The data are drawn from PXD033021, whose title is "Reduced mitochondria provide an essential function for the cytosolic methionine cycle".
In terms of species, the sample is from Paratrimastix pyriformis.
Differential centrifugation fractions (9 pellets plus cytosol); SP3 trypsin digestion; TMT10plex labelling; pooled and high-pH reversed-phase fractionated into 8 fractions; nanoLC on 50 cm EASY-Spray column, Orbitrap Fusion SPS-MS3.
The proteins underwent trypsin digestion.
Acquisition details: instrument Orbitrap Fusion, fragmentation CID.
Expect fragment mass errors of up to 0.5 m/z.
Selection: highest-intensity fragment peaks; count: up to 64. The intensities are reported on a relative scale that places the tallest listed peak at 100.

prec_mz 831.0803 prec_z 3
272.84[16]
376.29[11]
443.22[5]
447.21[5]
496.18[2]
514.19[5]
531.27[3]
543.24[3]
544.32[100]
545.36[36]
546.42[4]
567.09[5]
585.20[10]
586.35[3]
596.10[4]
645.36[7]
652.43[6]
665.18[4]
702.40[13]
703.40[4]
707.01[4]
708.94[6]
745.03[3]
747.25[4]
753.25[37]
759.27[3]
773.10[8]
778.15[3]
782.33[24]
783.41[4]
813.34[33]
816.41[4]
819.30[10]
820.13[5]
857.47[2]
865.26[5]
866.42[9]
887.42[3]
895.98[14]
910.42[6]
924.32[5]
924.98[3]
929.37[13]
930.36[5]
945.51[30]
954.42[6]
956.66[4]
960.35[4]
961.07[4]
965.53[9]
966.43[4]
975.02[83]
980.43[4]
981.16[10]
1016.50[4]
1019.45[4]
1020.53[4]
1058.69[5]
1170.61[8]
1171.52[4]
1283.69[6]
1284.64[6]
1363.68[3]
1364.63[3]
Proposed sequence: (ac)-SSPEAAC(cam)ALQIIEDDFGTPAK(tmt) (confident, 99%)
Error: +1.6 ppm | Cleavages seen: 12 of 20 | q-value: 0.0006
Peak labels:
y3^2+: 272.84
y1: 376.29
b4: 443.22
y2: 447.21
b5-H2O: 496.18
b5: 514.19
y3: 544.32
y3 isotope: 545.36
b6: 585.20
b6 isotope: 586.35
y4: 645.36
y5: 702.40
y5 isotope: 703.40
y12^2+: 782.33
b15-H2O^2+: 813.34
b8: 816.41
b9: 929.37
b9 isotope: 930.36
b18-H2O^2+: 965.53
b11: 1170.61
b11 isotope: 1171.52
b12: 1283.69
b12 isotope: 1284.64